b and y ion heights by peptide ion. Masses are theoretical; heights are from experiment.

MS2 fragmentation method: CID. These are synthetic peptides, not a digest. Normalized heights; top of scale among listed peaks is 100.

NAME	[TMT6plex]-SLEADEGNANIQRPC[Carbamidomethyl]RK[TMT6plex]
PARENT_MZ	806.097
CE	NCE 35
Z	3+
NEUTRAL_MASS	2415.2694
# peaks
836.449	100.0 <y12^2>
745.393	56.0 <b5>
1021.008	33.0 <b16^2>
789.460	30.0 <y4>
929.481	22.0 <y14^2>
376.276	21.0 <y1>
771.928	18.0 <y11^2>
559.329	15.0 <b3>
874.436	13.0 <b6>
1050.545	9.0 <y16^2>
931.457	6.0 <b7>
630.366	5.0 <b4>
692.407	5.0 <y3>
743.417	5.0 <y10^2>
994.003	5.0 <y15^2>
473.284	4.0 <y5^2>
893.963	4.0 <y13^2>
942.957	4.0 <b15^2>
317.202	3.0 <b1>
430.286	3.0 <b2>
532.377	3.0 <y2>
593.856	3.0 <y7^2>
650.877	3.0 <y8^2>
686.396	3.0 <y9^2>
814.416	3.0 <b13^2>
1045.500	3.0 <b8>
537.314	2.0 <y6^2>
862.942	2.0 <b14^2>
945.561	2.0 <y5>
1073.620	2.0 <y6>
1116.537	2.0 <b9>
1230.580	1.0 <b10>
1343.664	1.0 <b11>
1471.723	1.0 <b12>

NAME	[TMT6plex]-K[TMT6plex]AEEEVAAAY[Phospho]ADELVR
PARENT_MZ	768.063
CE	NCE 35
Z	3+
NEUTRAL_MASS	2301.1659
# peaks
523.300	100.0 <b5^2>
608.353	97.0 <b7^2>
893.937	93.0 <b12^2>
572.834	78.0 <b6^2>
643.871	72.0 <b8^2>
516.314	66.0 <y4>
1016.445	50.0 <y8>
1087.482	46.0 <y9>
458.779	38.0 <b4^2>
958.458	38.0 <b13^2>
1158.519	35.0 <y10>
679.390	34.0 <b9^2>
945.408	32.0 <y7>
394.258	27.0 <b3^2>
800.905	27.0 <b10^2>
1015.000	21.0 <b14^2>
702.378	19.0 <y6>
1064.534	13.0 <b15^2>
1144.661	12.0 <b6>
387.271	11.0 <y3>
631.341	11.0 <y5>
1045.593	11.0 <b5>
1215.698	11.0 <b7>
836.423	8.0 <b11^2>
1257.588	8.0 <y11>
787.508	7.0 <b3>
544.245	6.0 <y9^2>
916.550	6.0 <b4>
274.187	4.0 <y2>
316.174	4.0 <y5^2>
508.726	4.0 <y8^2>
587.428	4.0 <b1>
1286.736	4.0 <b8>
294.218	3.0 <b1^2>
329.736	3.0 <b2^2>
579.763	3.0 <y10^2>
629.297	3.0 <y11^2>
473.208	2.0 <y7^2>
658.465	2.0 <b2>
1386.630	2.0 <y12>
1515.673	1.0 <y13>

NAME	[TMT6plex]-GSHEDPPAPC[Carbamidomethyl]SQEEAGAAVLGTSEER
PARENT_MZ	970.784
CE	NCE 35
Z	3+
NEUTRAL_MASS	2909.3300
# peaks
755.352	100.0 <b5>
1078.500	68.0 <y21^2>
945.929	45.0 <y18^2>
1010.947	40.0 <b18^2>
678.305	36.0 <y6>
1020.495	36.0 <b8>
791.389	32.0 <y7>
1089.553	31.0 <y11>
1060.481	30.0 <b19^2>
1117.548	28.0 <b9>
1117.023	26.0 <b20^2>
911.399	20.0 <b15^2>
890.458	18.0 <y8>
875.881	17.0 <b14^2>
939.910	16.0 <b16^2>
1160.591	13.0 <y12>
811.359	12.0 <b13^2>
1145.534	11.0 <b21^2>
1289.633	10.0 <y13>
511.283	8.0 <b3>
1032.532	8.0 <y10>
1196.058	8.0 <b22^2>
1368.616	7.0 <b25^2>
621.284	6.0 <y5>
640.325	6.0 <b4>
746.838	6.0 <b12^2>
949.458	6.0 <b7>
975.428	6.0 <b17^2>
1418.676	6.0 <y14>
520.236	5.0 <y4>
852.405	5.0 <b6>
1890.850	5.0 <y18>
639.293	4.0 <b10^2>
426.706	3.0 <b6^2>
1136.013	3.0 <y22^2>
1304.095	3.0 <b24^2>
304.162	2.0 <y2>
378.180	2.0 <b5^2>
682.809	2.0 <b11^2>
773.871	2.0 <y15^2>
1239.574	2.0 <b23^2>
1277.578	2.0 <b10>
1633.766	2.0 <y16>
433.204	1.0 <y3>
475.232	1.0 <b7^2>
897.402	1.0 <y17^2>
1200.535	1.0 <y23^2>
1492.669	1.0 <b12>
1546.734	1.0 <y15>

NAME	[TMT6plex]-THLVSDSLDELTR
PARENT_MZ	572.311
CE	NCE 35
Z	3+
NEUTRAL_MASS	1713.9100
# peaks
468.277	100.0 <b2>
1035.495	86.0 <y9>
633.320	79.0 <y5>
340.718	70.0 <b4^2>
291.184	60.0 <b3^2>
441.748	51.0 <b6^2>
581.361	48.0 <b3>
485.264	38.0 <b7^2>
833.436	38.0 <y7>
599.319	36.0 <b9^2>
518.293	34.0 <y4>
746.404	30.0 <y6>
384.234	26.0 <b5^2>
663.841	24.0 <b10^2>
948.463	23.0 <y8>
680.429	19.0 <b4>
1134.564	13.0 <y10>
541.806	12.0 <b8^2>
389.251	11.0 <y3>
234.642	7.0 <b2^2>
276.167	7.0 <y2>
720.383	7.0 <b11^2>
331.218	5.0 <b1>
624.328	5.0 <y11^2>
770.906	4.0 <b12^2>
175.119	3.0 <y1>
767.461	3.0 <b5>
882.488	2.0 <b6>
969.520	2.0 <b7>

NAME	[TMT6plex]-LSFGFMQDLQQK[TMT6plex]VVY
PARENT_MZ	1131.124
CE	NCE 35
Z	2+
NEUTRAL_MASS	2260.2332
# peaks
991.053	100.0 <b13^2>
941.518	82.0 <b12^2>
1040.544	75.0 <b7>
1155.571	32.0 <b8>
1106.677	26.0 <y7>
781.445	12.0 <b5>
865.534	11.0 <y5>
1396.713	9.0 <b10>
1684.893	9.0 <y12>
912.485	8.0 <b6>
1524.772	8.0 <b11>
634.376	7.0 <b4>
737.476	7.0 <y4>
993.593	7.0 <y6>
1221.704	7.0 <y8>
1349.763	7.0 <y9>
1480.803	7.0 <y10>
1268.655	6.0 <b9>
1918.993	6.0 <y14>
343.254	4.0 <b1>
577.355	4.0 <b3>
430.286	3.0 <b2>
1627.872	3.0 <y11>
1831.961	3.0 <y13>
814.439	2.0 <y11^2>
916.484	2.0 <y13^2>
960.000	2.0 <y14^2>
740.905	1.0 <y10^2>
842.950	1.0 <y12^2>

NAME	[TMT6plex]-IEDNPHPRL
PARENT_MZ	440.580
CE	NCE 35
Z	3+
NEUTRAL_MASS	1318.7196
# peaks
385.256	100.0 <y3>
587.324	55.0 <b3>
310.187	53.0 <y5^2>
261.661	46.0 <y4^2>
701.367	44.0 <b4>
367.209	18.0 <y6^2>
522.315	16.0 <y4>
468.243	12.0 <b6^2>
472.297	10.0 <b2>
619.367	10.0 <y5>
424.722	9.0 <y7^2>
343.254	4.0 <b1>
489.244	4.0 <y8^2>
798.419	2.0 <b5>

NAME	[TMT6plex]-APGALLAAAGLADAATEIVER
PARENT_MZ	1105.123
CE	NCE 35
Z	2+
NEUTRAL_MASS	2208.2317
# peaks
888.479	100.0 <y8>
1244.648	72.0 <y12>
1457.759	69.0 <y15>
1321.768	53.0 <b13>
1315.685	51.0 <y13>
1909.039	45.0 <y20>
823.524	44.0 <b7>
1074.543	42.0 <y10>
1386.722	42.0 <y14>
894.561	39.0 <b8>
965.598	37.0 <b9>
752.487	35.0 <b6>
639.403	30.0 <b5>
955.023	30.0 <y20^2>
1022.620	29.0 <b10>
1570.844	26.0 <y16>
526.319	22.0 <b4>
1187.627	22.0 <y11>
1003.505	14.0 <y9>
1135.704	12.0 <b11>
817.441	11.0 <y7>
1206.741	10.0 <b12>
594.317	8.0 <y11^2>
1683.928	8.0 <y17>
516.314	6.0 <y4>
1463.842	6.0 <b15>
746.404	5.0 <y6>
1392.805	5.0 <b14>
729.383	4.0 <y15^2>
906.497	4.0 <y19^2>
1693.932	4.0 <b17>
403.230	3.0 <y3>
455.282	3.0 <b3>
622.828	3.0 <y12^2>
645.357	3.0 <y5>
658.346	3.0 <y13^2>
1807.016	3.0 <b18>
1811.986	3.0 <y19>
398.260	2.0 <b2>
1564.890	2.0 <b16>
537.775	1.0 <y10^2>
842.467	1.0 <y17^2>
877.986	1.0 <y18^2>
1906.085	1.0 <b19>

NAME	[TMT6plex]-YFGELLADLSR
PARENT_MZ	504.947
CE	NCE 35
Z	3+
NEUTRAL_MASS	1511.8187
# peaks
487.269	100.0 <y9^2>
490.262	70.0 <y4>
561.299	32.0 <y5>
458.759	10.0 <y8^2>
674.383	10.0 <y6>
175.119	7.0 <y1>
262.151	7.0 <y2>
375.235	6.0 <y3>
337.695	5.0 <y6^2>
394.237	3.0 <y7^2>
281.153	2.0 <y5^2>
726.366	2.0 <b4>
787.467	2.0 <y7>
540.302	1.0 <b2>
839.450	1.0 <b5>